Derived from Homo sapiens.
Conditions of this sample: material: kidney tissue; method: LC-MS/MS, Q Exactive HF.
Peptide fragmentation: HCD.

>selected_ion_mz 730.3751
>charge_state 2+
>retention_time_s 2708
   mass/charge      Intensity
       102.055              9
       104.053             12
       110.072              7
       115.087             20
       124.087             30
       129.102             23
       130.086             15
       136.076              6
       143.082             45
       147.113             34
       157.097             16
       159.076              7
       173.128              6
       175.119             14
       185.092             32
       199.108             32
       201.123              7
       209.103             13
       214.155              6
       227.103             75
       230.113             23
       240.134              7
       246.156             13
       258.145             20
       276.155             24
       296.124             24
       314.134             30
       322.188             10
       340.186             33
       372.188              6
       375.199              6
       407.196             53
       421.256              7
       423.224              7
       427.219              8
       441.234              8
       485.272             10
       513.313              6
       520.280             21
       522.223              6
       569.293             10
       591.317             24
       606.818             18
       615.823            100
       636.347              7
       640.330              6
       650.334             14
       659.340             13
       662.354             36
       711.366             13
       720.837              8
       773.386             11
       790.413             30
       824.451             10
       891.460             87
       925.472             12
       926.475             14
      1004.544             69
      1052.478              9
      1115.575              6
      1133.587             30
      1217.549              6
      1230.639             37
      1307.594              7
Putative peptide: AASPELTQAAIMEK
Conf.: high, 99%
Lower-ranked matches: none close
PTMs: none; Formula: C62H106N16O22S; Theoretical neutral mass: 1458.7388 Da; Explained intensity: 81%; Bonds covered: 12 of 13; Protein: Aromatic-L-amino-acid decarboxylase (DDC, P20711); Residues: 169-182; Species: Homo sapiens; Neutral mass: 1458.736 Da; Residues whose order the peaks leave open: none
Annotated peaks: imm E (102.055), imm M (104.053), a2 (115.087), y1-H2O (129.102), y1-NH3 (130.086), b2 (143.082), y1 (147.113), internal SP-CO (157.097), internal AS (159.076), internal SP (185.092), internal PE-CO (199.108), internal PE (227.103), b3 (230.113), y2-H2O (258.145), y2 (276.155), internal SPE-H2O (296.124), internal SPE (314.134), internal PEL (340.186), internal TQAA (372.188), y3 (407.196), internal SPEL (427.219), internal PELT (441.234), y4 (520.280), b6 (569.293), y5 (591.317), y11-H2O^2 (606.818), y11^2 (615.823), internal PELTQA (640.330), y12-H2O^2 (650.334), y12^2 (659.340), y6 (662.354), y7-NH3 (773.386), y7 (790.413), y8 (891.460), y9 (1004.544), y10-H2O (1115.575), y10 (1133.587), y11 (1230.639)